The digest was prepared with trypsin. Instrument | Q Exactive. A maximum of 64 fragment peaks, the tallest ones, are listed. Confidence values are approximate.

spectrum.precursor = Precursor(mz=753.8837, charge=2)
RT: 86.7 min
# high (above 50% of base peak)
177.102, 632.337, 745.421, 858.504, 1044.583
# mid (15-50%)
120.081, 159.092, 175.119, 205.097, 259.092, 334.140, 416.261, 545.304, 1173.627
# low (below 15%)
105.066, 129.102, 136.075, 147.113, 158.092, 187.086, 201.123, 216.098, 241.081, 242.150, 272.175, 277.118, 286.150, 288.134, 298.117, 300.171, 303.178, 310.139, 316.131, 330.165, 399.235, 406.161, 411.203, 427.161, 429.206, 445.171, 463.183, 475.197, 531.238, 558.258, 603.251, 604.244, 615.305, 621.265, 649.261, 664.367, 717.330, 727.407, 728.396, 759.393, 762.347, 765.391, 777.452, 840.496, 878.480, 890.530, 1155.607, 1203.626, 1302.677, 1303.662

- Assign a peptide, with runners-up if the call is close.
  GFEEWLLSELQR
Probability: 0.99
Alternatives: none found

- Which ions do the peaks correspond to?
  745.421 -> y(6) | 858.504 -> y(7) | 632.337 -> y(5) | 177.102 -> a(2) | 1044.583 -> y(8) | 205.097 -> b(2) | 120.081 -> imm(F) | 175.119 -> y(1) | 259.092 -> internal EE | 1173.627 -> y(9) | 416.261 -> y(3) | 334.140 -> b(3) | 545.304 -> y(4) | 159.092 -> imm(W) | 241.081 -> internal EE-H2O | 303.178 -> y(2) | 445.171 -> b(4)-H2O | 1302.677 -> y(10) | 649.261 -> b(5) | 463.183 -> b(4) | 286.150 -> y(2)-NH3 | 277.118 -> internal FE | 316.131 -> b(3)-H2O | 300.171 -> internal WL | 406.161 -> internal FEE | 615.305 -> y(5)-NH3 | 621.265 -> a(5) | 201.123 -> internal LS | 272.175 -> internal WL-CO | 762.347 -> b(6) | 728.396 -> y(6)-NH3 | 330.165 -> internal LSE | 399.235 -> y(3)-NH3 | 727.407 -> y(6)-H2O | 158.092 -> y(1)-NH3 | 558.258 -> internal EEWL | 242.150 -> internal LQ | 187.086 -> b(2)-H2O | 1155.607 -> y(9)-H2O | 840.496 -> y(7)-H2O

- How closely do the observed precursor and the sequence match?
  Referenced to the computed m/z of 753.8830, the error is +0.9 ppm.